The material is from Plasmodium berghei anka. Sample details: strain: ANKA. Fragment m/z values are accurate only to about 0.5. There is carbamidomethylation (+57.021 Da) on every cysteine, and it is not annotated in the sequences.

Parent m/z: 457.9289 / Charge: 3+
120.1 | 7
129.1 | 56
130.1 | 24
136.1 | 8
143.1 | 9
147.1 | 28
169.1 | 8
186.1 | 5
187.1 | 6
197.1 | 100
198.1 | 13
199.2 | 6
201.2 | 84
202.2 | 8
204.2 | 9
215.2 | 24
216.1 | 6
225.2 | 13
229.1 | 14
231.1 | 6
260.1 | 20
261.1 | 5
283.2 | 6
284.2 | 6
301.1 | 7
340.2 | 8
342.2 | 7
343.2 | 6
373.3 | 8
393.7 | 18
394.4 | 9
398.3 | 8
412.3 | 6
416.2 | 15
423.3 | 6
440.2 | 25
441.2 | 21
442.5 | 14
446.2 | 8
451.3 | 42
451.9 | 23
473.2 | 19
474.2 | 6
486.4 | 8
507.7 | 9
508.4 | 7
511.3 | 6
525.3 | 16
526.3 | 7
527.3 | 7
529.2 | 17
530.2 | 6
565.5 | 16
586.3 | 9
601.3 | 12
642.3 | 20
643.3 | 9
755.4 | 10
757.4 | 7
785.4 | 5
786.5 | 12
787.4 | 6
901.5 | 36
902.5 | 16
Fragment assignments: 129.1 is y1-H2O | 147.1 is y1 | 187.1 is y3 2+ | 215.2 is a2 | 225.2 is b2-H2O | 260.1 is y2 | 340.2 is b3-H2O | 373.3 is y3 | 393.7 is y7 2+ | 451.3 is y8 2+ | 486.4 is y4 | 507.7 is y9 2+ | 565.5 is y10 2+ | 586.3 is b5 | 601.3 is y5 | 786.5 is y7 | 787.4 is y7 M+1 | 901.5 is y8 | 902.5 is y8 M+1
Putative peptide: EIDIN(deam)GKDIILK
Chance of being right: 99%
PTMs: deamidation on N5 | Theoretical neutral mass: 1370.7657 Da | Intensity explained: 36% | Backbone bonds with an ion: 9 of 11